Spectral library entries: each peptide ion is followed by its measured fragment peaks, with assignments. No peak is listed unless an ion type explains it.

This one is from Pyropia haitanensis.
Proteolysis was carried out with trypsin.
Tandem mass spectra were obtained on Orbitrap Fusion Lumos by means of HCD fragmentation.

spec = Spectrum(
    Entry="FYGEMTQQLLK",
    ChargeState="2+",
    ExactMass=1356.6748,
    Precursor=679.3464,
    m_z=[120.081, 129.102, 130.086, 136.075, 147.113, 283.145, 311.139, 368.166, 373.285, 501.344, 730.452, 861.483, 1047.557, 1210.606],
    y=[460, 95, 56, 678, 140, 820, 141, 82, 95, 110, 219, 247, 1000, 149],
    ann=["immonium F", "y1-H2O", "y1-NH3", "immonium Y", "y1", "a2", "b2", "b3", "y3", "y4", "y6", "y7", "y9", "y10"]
)
Certainty: 0.99